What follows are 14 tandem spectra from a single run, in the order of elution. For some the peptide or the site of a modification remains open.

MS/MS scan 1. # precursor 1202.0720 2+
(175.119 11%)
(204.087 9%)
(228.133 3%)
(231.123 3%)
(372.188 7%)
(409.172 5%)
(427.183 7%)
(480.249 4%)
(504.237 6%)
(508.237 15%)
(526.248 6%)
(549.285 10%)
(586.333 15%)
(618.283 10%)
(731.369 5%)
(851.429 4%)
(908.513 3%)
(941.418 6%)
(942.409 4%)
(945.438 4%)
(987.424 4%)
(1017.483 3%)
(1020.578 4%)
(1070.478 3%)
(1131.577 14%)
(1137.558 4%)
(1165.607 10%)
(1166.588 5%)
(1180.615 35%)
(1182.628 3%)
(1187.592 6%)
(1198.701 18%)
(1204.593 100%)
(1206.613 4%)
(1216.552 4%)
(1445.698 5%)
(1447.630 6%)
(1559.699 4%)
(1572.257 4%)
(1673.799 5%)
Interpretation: GGAEDTYKHEQTELLLNDQNK
Est. probability: 60%
Peak labels: 504.237 [y4], 618.283 [y5], 731.369 [y6], 1559.699 [b14], 372.188 [y3-NH3], 941.418 [b9-H2O], 942.409 [b9-NH3]

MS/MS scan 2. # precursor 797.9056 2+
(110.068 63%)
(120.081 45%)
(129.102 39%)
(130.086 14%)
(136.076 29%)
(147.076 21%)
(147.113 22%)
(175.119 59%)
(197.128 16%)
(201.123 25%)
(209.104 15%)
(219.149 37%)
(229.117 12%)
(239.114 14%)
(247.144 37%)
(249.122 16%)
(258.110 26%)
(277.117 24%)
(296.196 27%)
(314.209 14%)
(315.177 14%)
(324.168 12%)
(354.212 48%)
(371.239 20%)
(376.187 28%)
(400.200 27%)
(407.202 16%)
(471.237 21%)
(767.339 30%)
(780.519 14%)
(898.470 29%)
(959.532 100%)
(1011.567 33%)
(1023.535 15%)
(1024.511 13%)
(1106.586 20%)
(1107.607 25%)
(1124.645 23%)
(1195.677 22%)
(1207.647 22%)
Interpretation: VSHTFPVGTM(ox)AYIR
Est. probability: 60%
Peak labels: 175.119 [y1], 1023.535 [y9], 324.168 [b3], 959.532 [y9-CH4SO], 1207.647 [y11-CH4SO], 407.202 [b4-H2O], 120.081 [imm F], 136.076 [imm Y]

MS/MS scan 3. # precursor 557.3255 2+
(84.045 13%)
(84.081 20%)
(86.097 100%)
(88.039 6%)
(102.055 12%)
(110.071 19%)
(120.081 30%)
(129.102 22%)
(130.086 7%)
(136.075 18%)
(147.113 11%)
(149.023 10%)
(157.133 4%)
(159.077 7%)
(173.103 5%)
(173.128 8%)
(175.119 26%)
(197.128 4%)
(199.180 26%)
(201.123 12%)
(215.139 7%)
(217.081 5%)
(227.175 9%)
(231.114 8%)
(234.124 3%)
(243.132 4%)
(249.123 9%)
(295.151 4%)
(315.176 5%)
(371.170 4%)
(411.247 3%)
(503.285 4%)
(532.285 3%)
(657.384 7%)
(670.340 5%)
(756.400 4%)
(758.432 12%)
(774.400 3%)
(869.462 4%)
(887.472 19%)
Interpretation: LLETVFVHR
Est. probability: 99%
Protein match: very-long-chain enoyl-CoA reductase (G4LY75)
Peak labels: 175.119 [y1], 411.247 [y3], 657.384 [y5], 758.432 [y6], 887.472 [y7], 227.175 [b2], 295.151 [y2-NH3], 869.462 [y7-H2O], 199.180 [a2], 173.128 [internal TV-CO], 201.123 [internal TV], 215.139 [internal LE-CO], 243.132 [internal LE], 84.045 [imm E-H2O], 86.097 [imm L/I], 102.055 [imm E], 110.071 [imm H], 120.081 [imm F]

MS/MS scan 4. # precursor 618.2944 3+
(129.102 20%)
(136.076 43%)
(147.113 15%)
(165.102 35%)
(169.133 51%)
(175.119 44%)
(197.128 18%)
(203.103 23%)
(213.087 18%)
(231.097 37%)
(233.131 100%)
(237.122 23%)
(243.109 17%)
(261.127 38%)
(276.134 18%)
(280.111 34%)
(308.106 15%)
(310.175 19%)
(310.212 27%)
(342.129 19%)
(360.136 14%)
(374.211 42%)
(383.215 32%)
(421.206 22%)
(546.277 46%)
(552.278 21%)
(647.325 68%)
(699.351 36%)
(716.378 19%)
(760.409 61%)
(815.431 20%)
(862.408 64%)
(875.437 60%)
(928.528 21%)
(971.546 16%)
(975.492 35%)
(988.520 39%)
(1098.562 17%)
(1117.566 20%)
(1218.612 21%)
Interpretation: FQTEETELDLTYAHR
Est. probability: 99%
Protein match: Glucose-6-phosphate 1-dehydrogenase (A0A5K4F9P4)
Peak labels: 175.119 [y1], 383.215 [y3], 546.277 [y4], 647.325 [y5], 760.409 [y6], 875.437 [y7], 988.520 [y8], 1117.566 [y9], 1218.612 [y10], 276.134 [b2], 136.076 [imm Y]

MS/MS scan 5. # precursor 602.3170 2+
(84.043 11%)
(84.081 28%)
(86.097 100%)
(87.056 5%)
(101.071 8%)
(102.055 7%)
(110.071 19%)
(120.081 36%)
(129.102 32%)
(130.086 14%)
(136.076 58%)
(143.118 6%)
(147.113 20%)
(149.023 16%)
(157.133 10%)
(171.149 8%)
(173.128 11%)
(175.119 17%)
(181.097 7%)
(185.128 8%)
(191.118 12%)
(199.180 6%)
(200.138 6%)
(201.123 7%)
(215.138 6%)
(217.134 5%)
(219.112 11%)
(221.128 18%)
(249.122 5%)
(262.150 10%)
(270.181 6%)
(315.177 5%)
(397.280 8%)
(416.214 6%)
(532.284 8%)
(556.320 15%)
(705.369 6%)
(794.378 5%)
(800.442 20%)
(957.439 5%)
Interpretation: AFANPFPAVNR
Est. probability: 90%
Peak labels: 175.119 [y1], 556.320 [y5], 800.442 [y7], 219.112 [b2], 191.118 [a2], 262.150 [a3], 87.056 [imm N], 120.081 [imm F]

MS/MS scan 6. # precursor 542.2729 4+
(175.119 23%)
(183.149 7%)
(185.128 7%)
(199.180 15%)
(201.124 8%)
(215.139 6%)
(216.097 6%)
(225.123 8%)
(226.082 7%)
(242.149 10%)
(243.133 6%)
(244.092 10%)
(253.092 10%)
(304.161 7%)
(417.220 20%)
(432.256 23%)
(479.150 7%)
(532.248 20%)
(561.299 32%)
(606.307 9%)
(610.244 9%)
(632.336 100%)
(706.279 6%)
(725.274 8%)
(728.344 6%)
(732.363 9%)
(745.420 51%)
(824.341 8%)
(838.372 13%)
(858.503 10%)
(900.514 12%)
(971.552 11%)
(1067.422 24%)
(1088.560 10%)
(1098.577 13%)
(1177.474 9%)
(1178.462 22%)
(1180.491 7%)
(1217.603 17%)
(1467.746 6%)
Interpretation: LQNEVDHLEDDLLAEKER
Est. probability: 99%
Protein match: Tropomyosin-1 (P42637)
Peak labels: 175.119 [y1], 304.161 [y2], 432.256 [y3], 561.299 [y4], 632.336 [y5], 745.420 [y6], 858.503 [y7], 1088.560 [y9], 1217.603 [y10], 1467.746 [y12], 242.149 [b2], 225.123 [b2-NH3], 185.128 [internal LA], 215.139 [internal LE-CO], 216.097 [internal NE-CO], 226.082 [internal NE-H2O], 243.133 [internal LE], 244.092 [internal NE], 253.092 [internal DH]

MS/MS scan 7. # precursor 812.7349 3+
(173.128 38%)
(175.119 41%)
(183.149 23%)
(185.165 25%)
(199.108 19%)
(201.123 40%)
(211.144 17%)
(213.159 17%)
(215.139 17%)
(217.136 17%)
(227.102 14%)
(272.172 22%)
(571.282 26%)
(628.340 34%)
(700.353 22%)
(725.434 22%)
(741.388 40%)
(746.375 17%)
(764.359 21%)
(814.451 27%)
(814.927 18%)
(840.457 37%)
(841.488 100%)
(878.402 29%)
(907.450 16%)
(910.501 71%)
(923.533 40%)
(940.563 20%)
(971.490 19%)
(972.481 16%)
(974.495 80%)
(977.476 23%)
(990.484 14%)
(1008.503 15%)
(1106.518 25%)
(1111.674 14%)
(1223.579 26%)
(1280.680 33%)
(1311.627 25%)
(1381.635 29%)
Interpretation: LVGAENAYTAQC(cam)ALPINM(ox)LNEK
Est. probability: 60%
Peak labels: 764.359 [y6], 974.495 [y8], 213.159 [b2], 990.484 [b10], 910.501 [y8-CH4SO], 972.481 [b10-H2O], 185.165 [a2]

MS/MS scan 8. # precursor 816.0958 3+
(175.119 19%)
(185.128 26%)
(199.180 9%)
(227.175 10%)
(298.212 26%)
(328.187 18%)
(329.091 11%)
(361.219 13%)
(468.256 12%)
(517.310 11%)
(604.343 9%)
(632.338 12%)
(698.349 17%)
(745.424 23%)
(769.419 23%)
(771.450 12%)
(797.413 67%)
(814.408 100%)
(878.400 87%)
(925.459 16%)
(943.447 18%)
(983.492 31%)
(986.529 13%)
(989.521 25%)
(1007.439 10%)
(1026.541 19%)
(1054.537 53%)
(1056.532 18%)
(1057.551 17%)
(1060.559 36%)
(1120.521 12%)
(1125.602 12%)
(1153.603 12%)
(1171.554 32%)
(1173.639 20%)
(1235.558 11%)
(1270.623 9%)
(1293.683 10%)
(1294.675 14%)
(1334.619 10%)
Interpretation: RVPDETVWAVGSQYILDNQKK
Est. probability: 90%
Protein match: Voltage-dependent anion-selective channel protein 1 (G4VN15)
Peak labels: 517.310 [y4], 632.338 [y5], 745.424 [y6], 1293.683 [y11], 468.256 [b4], 698.349 [b6], 797.413 [b7], 983.492 [b8], 1054.537 [b9], 1153.603 [b10], 769.419 [a7], 1026.541 [a9], 1125.602 [a10], 1294.675 [y11 iso1]

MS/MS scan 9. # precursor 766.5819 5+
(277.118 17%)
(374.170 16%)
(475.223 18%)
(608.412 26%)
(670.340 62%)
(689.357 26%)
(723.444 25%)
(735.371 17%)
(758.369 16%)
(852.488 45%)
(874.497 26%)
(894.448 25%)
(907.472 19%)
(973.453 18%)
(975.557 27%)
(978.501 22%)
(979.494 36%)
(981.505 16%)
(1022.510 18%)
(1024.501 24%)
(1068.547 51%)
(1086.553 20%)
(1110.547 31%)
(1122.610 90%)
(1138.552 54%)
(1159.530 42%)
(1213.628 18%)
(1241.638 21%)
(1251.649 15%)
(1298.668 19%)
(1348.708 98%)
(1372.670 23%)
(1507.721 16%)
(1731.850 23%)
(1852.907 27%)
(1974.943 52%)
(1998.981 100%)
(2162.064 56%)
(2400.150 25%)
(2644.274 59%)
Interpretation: KGPILVDEM(ox)SVMLGNFRPQGHPHIWTSDPEEAPK
Est. probability: 85%
Protein match: Rho GDP-dissociation inhibitor-related (G4VK76)
Peak labels: 670.340 [y6], 973.453 [y9], 1159.530 [y10], 2400.150 [y21], 2644.274 [y23], 608.412 [b6], 723.444 [b7], 852.488 [b8], 1086.553 [b10], 981.505 [b9-H2O], 1068.547 [b10-H2O], 1298.668 [b12-H2O], 735.371 [b14-NH3²⁺]

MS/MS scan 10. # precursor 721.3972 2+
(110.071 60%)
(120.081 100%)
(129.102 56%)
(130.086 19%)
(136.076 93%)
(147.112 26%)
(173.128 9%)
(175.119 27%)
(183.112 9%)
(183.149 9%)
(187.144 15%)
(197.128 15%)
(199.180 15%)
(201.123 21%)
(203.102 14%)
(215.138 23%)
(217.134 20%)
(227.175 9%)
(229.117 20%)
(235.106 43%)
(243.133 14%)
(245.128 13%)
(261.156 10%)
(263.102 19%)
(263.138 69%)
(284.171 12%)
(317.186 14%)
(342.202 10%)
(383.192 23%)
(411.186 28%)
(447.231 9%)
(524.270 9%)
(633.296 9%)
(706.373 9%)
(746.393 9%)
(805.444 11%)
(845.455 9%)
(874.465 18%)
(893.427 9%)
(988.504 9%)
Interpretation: (pyro)-QADLLIVSGTVTNK
Est. probability: 90%
Protein match: Putative nadh-plastoquinone oxidoreductase (G4V5Q1)
Peak labels: 147.112 [y1], 261.156 [y2], 706.373 [y7], 805.444 [y8], 411.186 [b4], 524.270 [b5], 129.102 [y1-H2O], 130.086 [y1-NH3], 383.192 [a4]

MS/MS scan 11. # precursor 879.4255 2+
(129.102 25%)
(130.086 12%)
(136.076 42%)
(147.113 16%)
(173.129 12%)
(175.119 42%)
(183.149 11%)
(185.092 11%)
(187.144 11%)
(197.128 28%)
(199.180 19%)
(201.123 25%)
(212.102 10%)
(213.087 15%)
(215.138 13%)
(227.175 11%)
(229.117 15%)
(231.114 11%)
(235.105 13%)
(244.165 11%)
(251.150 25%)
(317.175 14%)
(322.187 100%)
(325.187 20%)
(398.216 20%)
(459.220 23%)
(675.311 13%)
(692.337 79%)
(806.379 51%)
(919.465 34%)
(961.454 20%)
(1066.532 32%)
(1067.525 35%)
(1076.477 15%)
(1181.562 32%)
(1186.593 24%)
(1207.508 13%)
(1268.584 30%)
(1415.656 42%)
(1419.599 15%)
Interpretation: LTQFSDFLNPSADFR
Est. probability: 99%
Protein match: Putative suppressor of potassium transport defect 3 (Skd3 protein) (A0A3Q0KPA4)
Peak labels: 175.119 [y1], 322.187 [y2], 806.379 [y7], 919.465 [y8], 1181.562 [y10], 1268.584 [y11], 1415.656 [y12], 215.138 [b2], 692.337 [b6], 1066.532 [b9], 197.128 [b2-H2O], 325.187 [b3-H2O], 675.311 [b6-NH3], 187.144 [a2], 185.092 [internal PS], 212.102 [internal NP], 235.105 [internal FS]

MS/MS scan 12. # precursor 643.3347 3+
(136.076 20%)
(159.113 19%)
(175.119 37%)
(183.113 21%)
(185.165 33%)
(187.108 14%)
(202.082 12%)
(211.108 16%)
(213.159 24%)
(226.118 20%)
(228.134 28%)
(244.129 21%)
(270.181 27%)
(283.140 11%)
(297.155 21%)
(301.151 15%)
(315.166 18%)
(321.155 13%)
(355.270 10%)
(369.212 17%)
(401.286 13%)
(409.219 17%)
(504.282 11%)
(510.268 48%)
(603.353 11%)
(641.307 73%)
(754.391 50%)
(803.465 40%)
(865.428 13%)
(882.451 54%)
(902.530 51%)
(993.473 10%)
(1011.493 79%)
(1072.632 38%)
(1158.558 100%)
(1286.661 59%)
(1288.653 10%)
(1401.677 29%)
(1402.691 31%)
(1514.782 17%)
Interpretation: INSVIDKFEQIMTAYR
Est. probability: 99%
Protein match: Oligomycin sensitivity conferral protein (G4LWT1)
Peak labels: 175.119 [y1], 409.219 [y3], 510.268 [y4], 641.307 [y5], 321.155 [y5²⁺], 754.391 [y6], 882.451 [y7], 1011.493 [y8], 1158.558 [y9], 1286.661 [y10], 1401.677 [y11], 228.134 [b2], 315.166 [b3], 865.428 [y7-NH3], 993.473 [y8-H2O], 211.108 [b2-NH3], 297.155 [b3-H2O], 159.113 [internal SV-CO], 185.165 [internal VI-CO], 187.108 [internal SV], 202.082 [internal NS], 213.159 [internal VI], 244.129 [internal DK], 283.140 [internal NSV-H2O], 301.151 [internal NSV], 504.282 [internal IDKF], 136.076 [imm Y], 1402.691 [y11 iso1]

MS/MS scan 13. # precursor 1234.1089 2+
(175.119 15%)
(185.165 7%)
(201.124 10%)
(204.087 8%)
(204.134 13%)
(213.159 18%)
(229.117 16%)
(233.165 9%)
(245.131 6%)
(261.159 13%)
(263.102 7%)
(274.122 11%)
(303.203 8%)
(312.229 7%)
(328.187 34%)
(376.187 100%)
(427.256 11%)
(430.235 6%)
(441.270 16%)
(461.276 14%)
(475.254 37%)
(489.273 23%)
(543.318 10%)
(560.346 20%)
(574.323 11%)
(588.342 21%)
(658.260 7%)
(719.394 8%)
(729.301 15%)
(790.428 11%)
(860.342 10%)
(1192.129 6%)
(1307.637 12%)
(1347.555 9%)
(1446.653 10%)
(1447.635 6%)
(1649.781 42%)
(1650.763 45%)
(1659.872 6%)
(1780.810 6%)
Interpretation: LFDLVVMPGGMGGSNAMASSELVGK
Est. probability: 90%
Protein match: Family C56 non-peptidase homologue (C56 family) (G4VDR4)
Peak labels: 204.134 [y2], 303.203 [y3], 719.394 [y7], 790.428 [y8], 1307.637 [y14], 1649.781 [y18], 1780.810 [y19], 261.159 [b2], 376.187 [b3], 489.273 [b4], 588.342 [b5], 233.165 [a2], 461.276 [a4], 560.346 [a5], 185.165 [internal LV-CO], 201.124 [internal DL-CO], 213.159 [internal LV], 229.117 [internal DL], 263.102 [internal FD], 274.122 [internal AMA], 312.229 [internal LVV], 328.187 [internal DLV], 427.256 [internal DLVV], 475.254 [internal FDLV]

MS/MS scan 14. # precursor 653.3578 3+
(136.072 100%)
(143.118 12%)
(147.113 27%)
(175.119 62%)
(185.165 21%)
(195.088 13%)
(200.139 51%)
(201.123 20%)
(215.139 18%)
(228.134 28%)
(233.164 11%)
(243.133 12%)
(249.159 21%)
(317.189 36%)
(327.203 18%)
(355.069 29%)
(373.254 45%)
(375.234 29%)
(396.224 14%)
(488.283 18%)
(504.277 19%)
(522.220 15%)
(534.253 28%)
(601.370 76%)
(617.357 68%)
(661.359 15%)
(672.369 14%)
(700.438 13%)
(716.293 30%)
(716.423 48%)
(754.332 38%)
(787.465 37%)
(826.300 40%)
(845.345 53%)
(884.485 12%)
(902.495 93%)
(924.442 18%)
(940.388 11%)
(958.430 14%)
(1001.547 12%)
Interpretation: NPLAYIVENDLVIESLR
Est. probability: 90%
Peak labels: 175.119 [y1], 375.234 [y3], 504.277 [y4], 617.357 [y5], 716.423 [y6], 396.224 [b4], 672.369 [b6]
Likely also present: NIVAVAAGVIEGLGYGDNTK/3 at m/z 654.35, with 147.113 [y1], 228.134 [b2], 327.203 [b3], 534.253 [y5], 754.332 [y7], 924.442 [y9]

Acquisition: The origin of the sample is Schistosoma mansoni. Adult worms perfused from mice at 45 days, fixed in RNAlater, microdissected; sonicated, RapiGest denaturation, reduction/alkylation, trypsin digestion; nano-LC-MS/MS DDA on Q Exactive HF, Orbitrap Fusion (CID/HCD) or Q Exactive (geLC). Sample details: material: male head; time: adult, 45 days after mouse infection; sex: male. The protein sample was treated with trypsin for digestion.